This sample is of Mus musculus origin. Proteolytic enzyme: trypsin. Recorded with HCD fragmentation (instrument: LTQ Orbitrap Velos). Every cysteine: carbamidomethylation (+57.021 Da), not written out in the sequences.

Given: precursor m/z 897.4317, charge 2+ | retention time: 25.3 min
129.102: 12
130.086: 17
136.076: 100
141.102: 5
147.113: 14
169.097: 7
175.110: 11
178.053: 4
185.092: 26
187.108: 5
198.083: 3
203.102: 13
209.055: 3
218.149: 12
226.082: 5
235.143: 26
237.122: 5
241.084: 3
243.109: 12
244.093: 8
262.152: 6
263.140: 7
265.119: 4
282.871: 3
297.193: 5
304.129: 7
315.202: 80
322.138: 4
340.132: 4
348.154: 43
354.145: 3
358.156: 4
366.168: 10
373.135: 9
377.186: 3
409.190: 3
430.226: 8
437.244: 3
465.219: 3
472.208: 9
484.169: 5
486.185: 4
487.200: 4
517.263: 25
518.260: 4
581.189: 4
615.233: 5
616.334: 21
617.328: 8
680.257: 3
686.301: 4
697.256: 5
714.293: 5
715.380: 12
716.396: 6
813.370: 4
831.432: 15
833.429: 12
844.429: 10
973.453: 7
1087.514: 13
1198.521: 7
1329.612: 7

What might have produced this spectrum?
* TTYVNQNEEVVSDPAK (very strong, 99%)

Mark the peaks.
mz,ion
129.102,y1-H2O
130.086,y1-NH3
136.076,Y immonium
141.102,internal-PA-CO
147.113,y1
169.097,internal-PA
175.110,a2
185.092,b2-H2O
187.108,internal-VS
203.102,b2
218.149,y2
226.082,internal-NE-H2O
235.143,internal-YV-CO
237.122,internal-TY-CO
243.109,internal-NQ
244.093,internal-NE
263.140,internal-YV
265.119,internal-TY
297.193,y3-H2O
315.202,y3
348.154,b3-H2O
366.168,b3
373.135,internal-NEE
430.226,y4
517.263,y5
616.334,y6
844.429,y8
1087.514,y10
1329.612,y12

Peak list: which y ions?
y1, y2, y3, y4, y5, y6, y8, y10 and y12.

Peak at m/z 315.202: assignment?
The peak at m/z 315.202 is assigned to y3, which represents the last 3 residues (PAK), charge 1+.

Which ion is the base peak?
m/z 136.076 is Y immonium: the immonium ion of tyrosine.

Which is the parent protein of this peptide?
Voltage-gated inwardly rectifying potassium channel KCNH7 (Kcnh7, Q9ER47), residues 472 to 487.